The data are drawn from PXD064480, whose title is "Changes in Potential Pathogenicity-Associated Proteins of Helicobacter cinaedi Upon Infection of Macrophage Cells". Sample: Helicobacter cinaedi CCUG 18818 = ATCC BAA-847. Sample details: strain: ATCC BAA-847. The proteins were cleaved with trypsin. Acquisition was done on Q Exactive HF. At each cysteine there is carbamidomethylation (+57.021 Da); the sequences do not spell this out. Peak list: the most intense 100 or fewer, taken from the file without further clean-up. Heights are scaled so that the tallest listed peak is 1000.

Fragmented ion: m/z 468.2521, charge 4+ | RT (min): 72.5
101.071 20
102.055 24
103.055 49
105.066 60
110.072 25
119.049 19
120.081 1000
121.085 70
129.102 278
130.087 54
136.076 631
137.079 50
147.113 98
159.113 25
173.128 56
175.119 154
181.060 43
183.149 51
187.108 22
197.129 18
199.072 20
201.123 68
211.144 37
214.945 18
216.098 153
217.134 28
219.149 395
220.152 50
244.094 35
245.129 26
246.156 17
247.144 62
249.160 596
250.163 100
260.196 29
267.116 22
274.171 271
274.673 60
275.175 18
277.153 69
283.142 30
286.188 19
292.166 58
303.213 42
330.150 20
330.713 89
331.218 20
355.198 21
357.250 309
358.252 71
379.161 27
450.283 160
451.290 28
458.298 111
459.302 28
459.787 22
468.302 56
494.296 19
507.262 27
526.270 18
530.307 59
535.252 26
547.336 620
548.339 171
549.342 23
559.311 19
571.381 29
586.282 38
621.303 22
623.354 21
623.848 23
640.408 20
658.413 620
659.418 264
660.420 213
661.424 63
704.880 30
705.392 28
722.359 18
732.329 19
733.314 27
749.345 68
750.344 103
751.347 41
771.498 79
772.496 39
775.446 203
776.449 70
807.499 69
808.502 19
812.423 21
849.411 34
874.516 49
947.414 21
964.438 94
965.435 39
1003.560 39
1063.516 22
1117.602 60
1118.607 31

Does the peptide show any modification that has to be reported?
No modification to report.

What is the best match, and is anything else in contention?
FVSQYKNEVDLPFKR (0.99)

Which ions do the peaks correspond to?
101.071 Imm-Q, 102.055 Imm-E, 120.081 Imm-F, 121.085 Imm-F isotope, 136.076 Imm-Y, 137.079 Imm-Y isotope, 159.113 internal VS-CO, 175.119 y1, 183.149 internal LP-CO, 187.108 internal VS, 211.144 internal LP, 216.098 internal SQ, 217.134 y3-NH3 2+, 219.149 a2, 220.152 a2 isotope, 244.094 internal NE, 245.129 internal PF, 247.144 b2, 274.171 y4 2+, 274.673 y4 2+ isotope, 275.175 y4 2+ 2nd isotope, 286.188 y2-NH3, 292.166 internal YK, 303.213 y2, 330.713 y5 2+, 331.218 y5 2+ isotope, 379.161 internal SQY, 450.283 y3, 451.290 y3 isotope, 530.307 y4-NH3, 535.252 internal YKNE, 547.336 y4, 548.339 y4 isotope, 549.342 y4 2nd isotope, 559.311 y9 2+, 623.354 y10 2+, 704.880 y11 2+, 775.446 y6, 776.449 y6 isotope, 812.423 y13 2+, 874.516 y7, 1003.560 y8, 1117.602 y9, 1118.607 y9 isotope
Another precursor seems to contribute: YISITPIK, charge 2, m/z 467.78; its peaks: 147.113 y1, 260.196 y2, 277.153 b2, 357.250 y3, 458.298 y4, 571.381 y5, 658.413 y6, 771.498 y7